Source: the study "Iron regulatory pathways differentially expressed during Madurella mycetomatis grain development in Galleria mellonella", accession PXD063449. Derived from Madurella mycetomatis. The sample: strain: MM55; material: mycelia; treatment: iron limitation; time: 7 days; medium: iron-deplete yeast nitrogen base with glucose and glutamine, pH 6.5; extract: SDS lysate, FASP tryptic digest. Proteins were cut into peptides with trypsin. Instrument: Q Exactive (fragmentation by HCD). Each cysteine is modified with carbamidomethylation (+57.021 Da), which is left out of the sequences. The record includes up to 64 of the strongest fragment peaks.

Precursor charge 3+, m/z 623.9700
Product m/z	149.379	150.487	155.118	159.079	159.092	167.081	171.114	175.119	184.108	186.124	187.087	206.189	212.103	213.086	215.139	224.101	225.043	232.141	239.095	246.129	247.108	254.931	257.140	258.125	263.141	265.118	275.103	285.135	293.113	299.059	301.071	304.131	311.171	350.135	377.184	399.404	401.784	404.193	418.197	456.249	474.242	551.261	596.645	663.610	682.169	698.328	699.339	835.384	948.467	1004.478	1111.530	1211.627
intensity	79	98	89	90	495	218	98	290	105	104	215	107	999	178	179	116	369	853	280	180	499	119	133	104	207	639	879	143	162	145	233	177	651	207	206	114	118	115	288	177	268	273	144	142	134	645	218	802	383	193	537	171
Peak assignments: 175.12 y1 | 184.11 internal PN-CO | 212.10 internal PN | 232.14 y2 | 257.14 internal HF-CO | 263.14 internal VY | 265.12 a2 | 275.10 b2-H2O | 285.14 internal HF | 293.11 b2 | 311.17 internal VPN | 350.14 b3 | 377.18 internal NVY | 404.19 y4 | 418.20 y7++ | 551.26 y5 | 698.33 y6 | 835.38 y7 | 948.47 y8 | 1111.53 y9
Proposed peptide: EYGVPNVYIHFFGDGR - almost certain, 99%
Precursor error: +1.9 ppm
Matched intensity: 59%
Protein: 2,3-bisphosphoglycerate-independent phosphoglycerate mutase (MMYC01_206046, A0A175VZ47)
Protein positions: 143-158
Species: Madurella mycetomatis